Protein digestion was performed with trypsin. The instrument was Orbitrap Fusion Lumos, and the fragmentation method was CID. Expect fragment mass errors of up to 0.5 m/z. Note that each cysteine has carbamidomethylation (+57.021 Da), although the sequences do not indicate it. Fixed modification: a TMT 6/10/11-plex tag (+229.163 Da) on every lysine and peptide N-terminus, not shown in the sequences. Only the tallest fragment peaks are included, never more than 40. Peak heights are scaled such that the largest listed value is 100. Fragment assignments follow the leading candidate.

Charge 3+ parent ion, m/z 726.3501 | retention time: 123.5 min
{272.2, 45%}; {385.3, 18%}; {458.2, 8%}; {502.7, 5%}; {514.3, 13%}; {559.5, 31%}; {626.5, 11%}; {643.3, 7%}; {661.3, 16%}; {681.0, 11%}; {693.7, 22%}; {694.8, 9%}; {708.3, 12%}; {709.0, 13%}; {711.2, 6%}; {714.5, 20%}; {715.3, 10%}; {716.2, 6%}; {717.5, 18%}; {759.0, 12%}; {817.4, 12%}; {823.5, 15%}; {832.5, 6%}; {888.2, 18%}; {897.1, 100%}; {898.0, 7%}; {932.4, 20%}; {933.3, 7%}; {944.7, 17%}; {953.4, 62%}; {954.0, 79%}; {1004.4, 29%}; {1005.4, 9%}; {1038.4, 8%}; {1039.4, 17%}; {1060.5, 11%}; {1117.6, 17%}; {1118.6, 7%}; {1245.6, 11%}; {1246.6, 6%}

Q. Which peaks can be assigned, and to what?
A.
* 272.2 = y2
* 385.3 = y3
* 458.2 = b2
* 502.7 = b7 2+
* 514.3 = y4
* 559.5 = b8 2+
* 681.0 = b10 2+
* 759.0 = b12-H2O 2+
* 817.4 = y7
* 823.5 = b13-H2O 2+
* 832.5 = b13 2+
* 897.1 = b14 2+
* 932.4 = y8
* 933.3 = y8 M+1
* 944.7 = b15-H2O 2+
* 953.4 = b15 2+
* 1004.4 = b7
* 1005.4 = b7 M+1
* 1060.5 = y9
* 1117.6 = b8
* 1118.6 = b8 M+1
* 1245.6 = b9
* 1246.6 = b9 M+1

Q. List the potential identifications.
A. EVSNTDELQDSSEELPR - high, 99%

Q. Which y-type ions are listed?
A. y2, y3, y4, y7, y8 and y9.